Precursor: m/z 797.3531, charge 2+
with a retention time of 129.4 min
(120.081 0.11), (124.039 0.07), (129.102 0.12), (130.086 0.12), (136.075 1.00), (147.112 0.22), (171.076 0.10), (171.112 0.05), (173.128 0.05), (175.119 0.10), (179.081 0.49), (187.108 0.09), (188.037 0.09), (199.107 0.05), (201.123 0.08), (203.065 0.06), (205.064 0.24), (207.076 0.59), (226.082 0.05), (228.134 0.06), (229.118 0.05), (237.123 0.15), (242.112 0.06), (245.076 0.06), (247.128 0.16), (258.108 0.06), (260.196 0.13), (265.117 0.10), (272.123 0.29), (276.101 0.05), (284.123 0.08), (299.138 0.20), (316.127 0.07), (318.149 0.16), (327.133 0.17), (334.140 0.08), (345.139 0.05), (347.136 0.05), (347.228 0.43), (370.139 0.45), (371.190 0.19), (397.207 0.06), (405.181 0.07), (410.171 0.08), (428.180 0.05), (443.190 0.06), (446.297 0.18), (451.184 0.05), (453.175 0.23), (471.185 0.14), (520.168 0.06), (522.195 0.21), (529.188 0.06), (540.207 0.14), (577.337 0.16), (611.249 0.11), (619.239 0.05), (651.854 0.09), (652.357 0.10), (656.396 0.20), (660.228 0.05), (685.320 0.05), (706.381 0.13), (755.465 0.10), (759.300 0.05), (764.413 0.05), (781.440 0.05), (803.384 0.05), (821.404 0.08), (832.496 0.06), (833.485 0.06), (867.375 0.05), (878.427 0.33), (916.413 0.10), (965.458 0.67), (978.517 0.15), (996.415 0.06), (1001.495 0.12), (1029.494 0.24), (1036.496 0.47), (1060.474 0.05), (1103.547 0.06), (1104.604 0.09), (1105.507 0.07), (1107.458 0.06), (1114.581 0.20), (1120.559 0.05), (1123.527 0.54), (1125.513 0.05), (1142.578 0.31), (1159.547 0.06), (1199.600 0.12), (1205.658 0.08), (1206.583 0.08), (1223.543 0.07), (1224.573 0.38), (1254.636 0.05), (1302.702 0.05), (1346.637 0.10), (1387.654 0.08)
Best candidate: (+43.01)-YYTSASGDEMVSLK
Est. probability: 0.99
Lower-ranked matches: none in contention
PTMs: carbamylation on the N-terminus; Calculated monoisotopic mass: 1592.7028 Da; Precursor mass error: -7.0 ppm; Explained intensity: 56%; Bond coverage: 13 of 13; Protein's organism: Homo sapiens; Stretches of unproven order: none
Annotated peaks: 129.102 (y1-18), 130.086 (y1-17), 136.075 (Y immonium), 147.112 (y1), 173.128 (internal-SL-28), 179.081 (a1), 187.108 (internal-VS), 201.123 (internal-SL), 207.076 (b1), 237.123 (internal-YT-28), 245.076 (internal-DE), 260.196 (y2), 265.117 (internal-YT), 318.149 (internal-MVS), 347.228 (y3), 370.139 (b2), 443.190 (a3), 446.297 (y4), 453.175 (b3-18), 471.185 (b3), 540.207 (b4-18), 577.337 (y5), 611.249 (b5-18), 685.320 (y13-18(2+)), 706.381 (y6), 821.404 (y7), 878.427 (y8), 965.458 (y9), 1036.496 (y10), 1105.507 (y11-18), 1123.527 (y11), 1224.573 (y12)

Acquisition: Source organism: Homo sapiens. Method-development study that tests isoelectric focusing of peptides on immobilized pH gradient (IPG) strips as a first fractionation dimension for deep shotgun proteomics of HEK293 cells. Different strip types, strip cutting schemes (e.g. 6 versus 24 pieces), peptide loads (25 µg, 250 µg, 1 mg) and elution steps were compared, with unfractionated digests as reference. Conditions of this sample: run type: fraction series; strain: HEK293; material: cells; dose: 250 µg peptide; fraction: 01. Protease: trypsin. Tandem mass spectra were obtained by HCD.